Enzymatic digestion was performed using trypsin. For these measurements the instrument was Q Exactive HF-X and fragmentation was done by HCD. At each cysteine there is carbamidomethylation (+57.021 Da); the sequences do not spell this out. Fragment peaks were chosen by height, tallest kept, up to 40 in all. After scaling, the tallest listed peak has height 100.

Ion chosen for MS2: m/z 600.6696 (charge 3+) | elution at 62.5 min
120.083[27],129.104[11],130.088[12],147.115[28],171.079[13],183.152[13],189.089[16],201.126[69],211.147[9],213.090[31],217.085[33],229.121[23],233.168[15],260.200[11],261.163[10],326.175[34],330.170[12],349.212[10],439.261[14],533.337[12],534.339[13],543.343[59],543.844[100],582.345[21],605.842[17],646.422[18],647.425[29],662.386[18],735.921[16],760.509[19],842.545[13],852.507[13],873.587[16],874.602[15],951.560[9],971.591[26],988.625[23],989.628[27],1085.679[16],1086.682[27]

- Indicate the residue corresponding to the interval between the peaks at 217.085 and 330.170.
  That is a gap of 113.085, so it matches leucine or isoleucine (L/I) (residue mass 113.084).

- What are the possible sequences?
  TDLFICVVHLDNLIK
Chance of being right: 99%

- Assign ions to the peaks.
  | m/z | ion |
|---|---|
| 147.115 | y1 |
| 260.200 | y2 |
| 852.507 | y7 |
| 605.842 | y10(2+) |
| 662.386 | y11(2+) |
| 735.921 | y12(2+) |
| 217.085 | b2 |
| 330.170 | b3 |
| 129.104 | y1-H2O |
| 130.088 | y1-NH3 |
| 189.089 | a2 |
| 120.083 | imm F |
Likely co-fragmented peptide: IPDLILALTTK (2+, m/z 599.38): b2 211.147, b3 326.175, y3 349.212, b4 439.261, y5 533.337, y6 646.422